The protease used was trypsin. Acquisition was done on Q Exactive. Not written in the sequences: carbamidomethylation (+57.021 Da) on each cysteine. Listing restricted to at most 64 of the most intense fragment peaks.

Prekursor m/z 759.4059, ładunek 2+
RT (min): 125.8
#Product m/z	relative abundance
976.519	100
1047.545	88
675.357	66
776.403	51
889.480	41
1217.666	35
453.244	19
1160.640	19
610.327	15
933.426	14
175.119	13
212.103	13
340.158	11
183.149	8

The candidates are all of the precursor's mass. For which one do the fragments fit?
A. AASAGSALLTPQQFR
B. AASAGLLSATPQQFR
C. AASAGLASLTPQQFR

C fits best. b and y ions that find a matching peak: 6 for A, 6 for B and 8 for C.

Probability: 0.99
Annotated peaks: y8 at 976.519; y9 at 1047.545; y5 at 675.357; y6 at 776.403; y7 at 889.480; y11 at 1217.666; b6-18 at 453.244; y10 at 1160.640; y1 at 175.119; b3-18 at 212.103; b5-18 at 340.158